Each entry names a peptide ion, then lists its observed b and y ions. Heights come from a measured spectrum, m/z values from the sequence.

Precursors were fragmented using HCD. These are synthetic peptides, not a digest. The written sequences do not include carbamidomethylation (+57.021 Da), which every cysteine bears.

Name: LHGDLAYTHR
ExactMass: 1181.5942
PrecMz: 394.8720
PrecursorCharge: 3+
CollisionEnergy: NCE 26
"Mass","Rel. Int.","label"
"156.59","6","y2 2+"
"175.12","23","y1"
"207.12","16","y3 2+"
"212.10","1","b4 2+"
"251.15","32","b2"
"288.65","22","y4 2+"
"308.17","3","b3"
"312.18","36","y2"
"324.17","6","y5 2+"
"380.71","7","y6 2+"
"413.23","100","y3"
"423.20","35","b4"
"438.22","1","y7 2+"
"466.73","13","y8 2+"
"535.26","20","y9 2+"
"536.28","41","b5"
"576.29","82","y4"
"607.32","44","b6"
"647.33","23","y5"
"760.41","3","y6"
"770.38","5","b7"
"875.44","1","y7"
"932.46","3","y8"

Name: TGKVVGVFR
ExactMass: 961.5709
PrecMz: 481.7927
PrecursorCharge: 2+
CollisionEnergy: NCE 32
"Mass","Rel. Int.","label"
"159.08","4","b2"
"175.12","25","y1"
"287.17","17","b3"
"322.19","4","y2"
"386.24","32","b4"
"402.76","9","y7 2+"
"421.26","3","y3"
"431.27","4","y8 2+"
"478.28","45","y4"
"485.31","5","b5"
"577.35","100","y5"
"676.41","82","y6"
"804.51","6","y7"
"861.53","5","y8"

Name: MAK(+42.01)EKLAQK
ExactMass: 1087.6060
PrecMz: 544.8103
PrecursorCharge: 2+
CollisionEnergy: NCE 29
"Mass","Rel. Int.","label"
"147.11","76","y1"
"203.08","22","b2"
"275.17","14","y2"
"346.21","23","y3"
"373.19","58","b3"
"443.77","88","y7 2+"
"459.29","18","y4"
"471.76","5","b8 2+"
"479.29","100","y8 2+"
"502.23","16","b4"
"587.39","25","y5"
"716.43","55","y6"
"743.41","24","b6"
"814.45","31","b7"
"886.54","60","y7"
"942.51","28","b8"
"957.57","31","y8"

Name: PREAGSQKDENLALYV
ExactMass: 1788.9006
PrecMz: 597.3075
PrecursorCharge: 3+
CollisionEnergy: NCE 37
"Mass","Rel. Int.","label"
"118.09","40","y1"
"254.16","18","b2"
"281.15","100","y2"
"363.68","1","b7 2+"
"383.20","12","b3"
"394.23","2","y3"
"427.73","5","b8 2+"
"454.24","19","b4"
"485.24","24","b9 2+"
"511.26","14","b5"
"549.76","21","b10 2+"
"606.78","82","b11 2+"
"640.33","7","y11 2+"
"663.33","52","b12 2+"
"698.84","44","b13 2+"
"726.35","48","b7"
"755.39","9","b14 2+"
"854.45","14","b8"
"969.47","19","b9"
"1098.52","7","b10"
"1212.56","8","b11"
"1325.64","4","b12"

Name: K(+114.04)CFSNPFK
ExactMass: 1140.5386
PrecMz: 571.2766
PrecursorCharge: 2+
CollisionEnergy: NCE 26
"Mass","Rel. Int.","label"
"147.11","27","y1"
"294.18","12","y2"
"376.16","4","b5 2+"
"391.23","62","y3"
"403.18","30","b2"
"424.69","7","b6 2+"
"450.21","1","y7 2+"
"505.28","14","y4"
"550.24","18","b3"
"592.31","38","y5"
"637.28","10","b4"
"739.38","100","y6"
"751.32","59","b5"
"848.37","6","b6"
"899.41","54","y7"
"995.44","21","b7"

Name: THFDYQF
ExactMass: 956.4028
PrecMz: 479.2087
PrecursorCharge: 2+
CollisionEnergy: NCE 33
"Mass","Rel. Int.","label"
"166.09","92","y1"
"239.11","86","b2"
"251.11","3","b4 2+"
"294.14","1","y2"
"332.64","1","b5 2+"
"386.18","32","b3"
"501.21","100","b4"
"664.27","40","b5"
"792.33","9","b6"

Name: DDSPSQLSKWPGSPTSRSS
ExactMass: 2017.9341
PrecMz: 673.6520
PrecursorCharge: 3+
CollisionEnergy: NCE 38
"Mass","Rel. Int.","label"
"106.05","5","y1"
"193.08","1","y2"
"231.06","34","b2"
"317.66","16","y6 2+"
"318.09","6","b3"
"349.18","2","y3"
"361.18","2","y7 2+"
"415.15","2","b4"
"436.22","8","y4"
"438.21","15","y9 2+"
"502.18","2","b5"
"531.25","4","y10 2+"
"537.26","16","y5"
"595.30","2","y11 2+"
"634.32","52","y6"
"638.82","3","y12 2+"
"695.36","2","y13 2+"
"721.35","16","y7"
"743.32","4","b7"
"759.39","2","y14 2+"
"778.37","34","y8"
"802.90","4","y15 2+"
"851.43","3","y16 2+"
"875.42","100","y9"
"1061.50","16","y10"
"1144.53","2","b10"
"1189.60","3","y11"
"1276.63","3","y12"

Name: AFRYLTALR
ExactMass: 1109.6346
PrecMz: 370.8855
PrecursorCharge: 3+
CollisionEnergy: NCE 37
"Mass","Rel. Int.","label"
"175.12","100","y1"
"219.11","6","b2"
"288.20","39","y2"
"359.24","59","y3"
"375.21","65","b3"
"446.77","6","y7 2+"
"460.29","66","y4"
"520.31","10","y8 2+"
"538.28","12","b4"
"573.37","9","y5"
"651.36","4","b5"
"736.44","10","y6"
"752.41","4","b6"